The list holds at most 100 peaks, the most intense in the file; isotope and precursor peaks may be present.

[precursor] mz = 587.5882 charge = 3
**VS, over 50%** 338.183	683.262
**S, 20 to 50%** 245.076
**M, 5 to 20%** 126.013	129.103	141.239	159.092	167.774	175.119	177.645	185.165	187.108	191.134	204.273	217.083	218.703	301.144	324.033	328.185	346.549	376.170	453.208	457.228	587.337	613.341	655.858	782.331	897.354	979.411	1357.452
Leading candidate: WKDTFGEDVDDDYR
How sure: 0.90
PTMs: none
Molecular formula: C77H105N19O29
Calculated monoisotopic mass: 1759.7326 Da
Mass error: +5.8 ppm
Protein: Mitotic checkpoint serine/threonine-protein kinase bub-1 (bub-1, Q21776)
Organism: Caenorhabditis elegans
Neutral mass: 1759.743 Da
Stretches of unproven order: W1-E7
Peak identities: 175.119 y1, 338.183 y2, 453.208 y3, 683.262 y5, 782.331 y6, 897.354 y7, 979.411 b8, 217.083 DT internal, 245.076 ED internal, 159.092 W immonium

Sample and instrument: Derived from Caenorhabditis elegans. The study asks how PP2A:B56 is recruited to meiotic chromosomes in C. elegans oocytes and whether BUB-1 is phosphorylated within its LxxIxE motif. Endogenous GFP-tagged BUB-1 was immunoprecipitated from embryo extracts, gel bands were digested and phosphopeptides were enriched and analysed by LC-MS/MS to map phosphosites. Sample details: material: embryo extract; genotype: endogenous GFP-tagged BUB-1; treatment: GFP nanobody pull-down. Digestion: trypsin. Instrument for these spectra: Q Exactive Plus.